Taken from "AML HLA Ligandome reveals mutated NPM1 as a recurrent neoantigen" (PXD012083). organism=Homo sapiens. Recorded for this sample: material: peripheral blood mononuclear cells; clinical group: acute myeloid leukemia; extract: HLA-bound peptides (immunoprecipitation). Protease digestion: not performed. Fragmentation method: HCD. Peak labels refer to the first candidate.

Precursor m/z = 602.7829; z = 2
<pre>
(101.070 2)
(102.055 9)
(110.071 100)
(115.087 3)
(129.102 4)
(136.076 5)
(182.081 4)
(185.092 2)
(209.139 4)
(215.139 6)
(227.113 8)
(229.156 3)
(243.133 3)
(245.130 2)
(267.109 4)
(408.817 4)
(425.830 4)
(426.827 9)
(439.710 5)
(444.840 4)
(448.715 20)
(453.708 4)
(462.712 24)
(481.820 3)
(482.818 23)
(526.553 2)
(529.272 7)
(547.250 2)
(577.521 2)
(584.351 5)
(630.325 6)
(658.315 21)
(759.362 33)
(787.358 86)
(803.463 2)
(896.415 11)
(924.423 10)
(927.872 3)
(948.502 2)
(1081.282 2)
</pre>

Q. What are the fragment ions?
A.
182.081	y1
547.250	y4
529.272	b5
658.315	b6
787.358	b7
924.423	b8
462.712	b8++
227.113	b2-NH3
453.708	b8-H2O++
759.362	a7
267.109	int. EH
102.055	E immonium
110.071	H immonium
136.076	Y immonium

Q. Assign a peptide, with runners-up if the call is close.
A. SRVGEEEHVY, almost certain

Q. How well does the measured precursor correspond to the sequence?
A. The calculated value is m/z 602.7833, and the resulting error is -0.6 ppm.